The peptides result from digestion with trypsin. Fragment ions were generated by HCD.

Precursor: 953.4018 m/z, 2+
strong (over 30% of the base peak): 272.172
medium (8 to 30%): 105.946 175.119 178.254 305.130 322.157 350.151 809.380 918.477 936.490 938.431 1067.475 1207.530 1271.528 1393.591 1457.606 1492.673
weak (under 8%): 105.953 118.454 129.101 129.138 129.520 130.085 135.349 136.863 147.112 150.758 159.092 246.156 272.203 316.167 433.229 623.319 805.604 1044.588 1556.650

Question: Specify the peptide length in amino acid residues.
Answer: Its length is 16 residues.

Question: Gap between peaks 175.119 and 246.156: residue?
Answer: A difference of 71.037 is observed; it matches alanine (A), residue mass 71.037.

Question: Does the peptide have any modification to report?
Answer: Yes. To be listed: oxidation on M7.

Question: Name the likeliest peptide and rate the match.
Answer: WYVGEGM(+15.99)EEGEFTEAR [near certain, 99%]

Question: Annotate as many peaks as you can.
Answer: W immonium (159.092); y_1 (175.119); y_2 (246.156); a_2 (322.157); b_2 (350.151); y_5 (623.319); y_7 (809.380); y_8 (938.431); y_9 (1067.475); y_11-CH4SO (1207.530); y_11 (1271.528); y_13-CH4SO (1393.591); y_13 (1457.606); y_14 (1556.650)

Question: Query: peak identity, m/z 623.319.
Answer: The peak at m/z 623.319 is y_5: the last 5 residues (FTEAR), charge 1+.

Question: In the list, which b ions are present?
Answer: b2.